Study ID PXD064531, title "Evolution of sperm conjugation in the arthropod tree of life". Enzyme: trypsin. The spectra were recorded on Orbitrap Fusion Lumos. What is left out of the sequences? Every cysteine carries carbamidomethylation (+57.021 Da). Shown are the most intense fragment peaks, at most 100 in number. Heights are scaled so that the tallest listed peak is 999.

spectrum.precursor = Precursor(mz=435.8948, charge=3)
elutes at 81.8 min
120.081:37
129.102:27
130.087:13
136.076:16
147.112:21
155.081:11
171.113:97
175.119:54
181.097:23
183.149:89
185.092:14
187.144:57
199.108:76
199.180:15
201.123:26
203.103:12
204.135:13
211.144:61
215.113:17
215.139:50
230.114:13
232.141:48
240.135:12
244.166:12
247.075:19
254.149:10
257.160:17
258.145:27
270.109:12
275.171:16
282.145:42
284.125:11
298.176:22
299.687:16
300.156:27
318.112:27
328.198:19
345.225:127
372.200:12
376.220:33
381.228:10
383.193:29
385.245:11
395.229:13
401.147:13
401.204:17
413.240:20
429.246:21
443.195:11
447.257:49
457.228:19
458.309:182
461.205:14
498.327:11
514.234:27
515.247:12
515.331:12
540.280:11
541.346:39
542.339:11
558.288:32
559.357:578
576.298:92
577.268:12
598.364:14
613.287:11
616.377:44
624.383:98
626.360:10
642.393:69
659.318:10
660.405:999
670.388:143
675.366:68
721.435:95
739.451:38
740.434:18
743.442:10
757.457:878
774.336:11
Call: TLMDAVVEATQK
Estimated probability: 90%
Modified residues: none
Mass error: -1.6 ppm
Matched intensity: 11%
Bond coverage: 8 of 11
Source protein: Phosphoglycerate kinase (g.25710, A0A1B6FQ82)
Order not fixed by the main ion series: T1-L2, M3-D4, A5-V6
Fragment assignments: {"129.102": "y(1)-H2O", "130.087": "y(1)-NH3", "147.112": "y(1)", "187.144": "a(2)", "215.139": "b(2)", "257.160": "y(2)-H2O", "258.145": "y(2)-NH3", "275.171": "y(2)", "376.220": "y(3)", "429.246": "y(4)-H2O", "443.195": "b(4)-H2O", "447.257": "y(4)", "461.205": "b(4)", "514.234": "b(5)-H2O", "558.288": "y(5)-H2O", "576.298": "y(5)", "675.366": "y(6)"}